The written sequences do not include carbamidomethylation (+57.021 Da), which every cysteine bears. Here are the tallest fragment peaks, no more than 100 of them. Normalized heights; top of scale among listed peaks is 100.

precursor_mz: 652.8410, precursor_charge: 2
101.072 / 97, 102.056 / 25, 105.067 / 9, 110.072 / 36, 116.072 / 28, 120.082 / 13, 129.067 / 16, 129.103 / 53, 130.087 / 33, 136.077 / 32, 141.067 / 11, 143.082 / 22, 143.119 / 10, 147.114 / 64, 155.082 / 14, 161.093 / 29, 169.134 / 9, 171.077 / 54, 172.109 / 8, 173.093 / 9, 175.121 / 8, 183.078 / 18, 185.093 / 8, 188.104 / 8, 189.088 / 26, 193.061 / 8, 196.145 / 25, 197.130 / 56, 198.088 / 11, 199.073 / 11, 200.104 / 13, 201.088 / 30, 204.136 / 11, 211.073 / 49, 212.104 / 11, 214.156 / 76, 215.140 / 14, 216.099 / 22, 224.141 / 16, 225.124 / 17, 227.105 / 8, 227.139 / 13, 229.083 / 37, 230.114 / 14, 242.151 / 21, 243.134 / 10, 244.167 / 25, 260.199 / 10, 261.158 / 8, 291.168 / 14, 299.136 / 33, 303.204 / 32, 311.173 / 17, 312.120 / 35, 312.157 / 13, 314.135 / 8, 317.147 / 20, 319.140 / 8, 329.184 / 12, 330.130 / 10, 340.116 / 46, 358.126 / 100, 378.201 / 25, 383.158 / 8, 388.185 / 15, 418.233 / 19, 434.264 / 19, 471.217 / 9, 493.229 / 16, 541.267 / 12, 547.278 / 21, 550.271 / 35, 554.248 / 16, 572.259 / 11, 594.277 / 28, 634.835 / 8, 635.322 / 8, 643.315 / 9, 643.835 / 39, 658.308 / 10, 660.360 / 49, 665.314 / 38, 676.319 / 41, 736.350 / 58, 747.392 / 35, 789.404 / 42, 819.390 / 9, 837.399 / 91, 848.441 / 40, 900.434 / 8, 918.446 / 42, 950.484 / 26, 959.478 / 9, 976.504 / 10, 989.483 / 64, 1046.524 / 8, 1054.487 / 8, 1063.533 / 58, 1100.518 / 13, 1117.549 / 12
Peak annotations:
147.114 y1 +K
260.199 y2 +I
434.264 y4 +SS
660.360 y6 +PE
747.392 y7 +S
848.441 y8 +T
976.504 y9 +Q
1063.533 y10 +S
242.151 b2 +QL
329.184 b3 +S
129.103 y1-18
130.087 y1-17
959.478 y9-17
224.141 b2-18
225.124 b2-17
311.173 b3-18
312.157 b3-17
541.267 b5-17
101.072 a1
214.156 a2
643.835 precursor-18^2
314.135 internal SPE
102.056 immonium E
Sequences that fit:
  QLSQTSPESSIK, 99%
Elemental formula: C54H93N15O22 | Monoisotopic mass: 1303.6620 Da | Precursor mass error: +4.2 ppm | Cleavages seen: 8 of 11 | Protein match: Dao2p (DAO2, A0A1D8PLT7) | Measured neutral mass: 1303.667 Da | Stretches of unproven order: Q1-L2, P7-E8
Further peaks fit a co-eluting peptide: STQAEIEEDGVK, charge 2, m/z 653.32; its peaks: b2 189.088, y3 303.204, b3 317.147, b4 388.185, y4 418.233, y5 547.278, y6 676.319, y7 789.404, y8 918.446, y9 989.483, y10 1117.549

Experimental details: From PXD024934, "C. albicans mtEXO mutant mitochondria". Sample source (organism): Candida albicans. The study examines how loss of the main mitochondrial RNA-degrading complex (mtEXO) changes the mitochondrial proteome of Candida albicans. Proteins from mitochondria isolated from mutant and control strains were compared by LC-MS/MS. The sample: material: isolated mitochondria; extract: FASP trypsin digest. enzyme=trypsin. Tandem mass spectra were obtained on LTQ Orbitrap Elite by means of HCD fragmentation.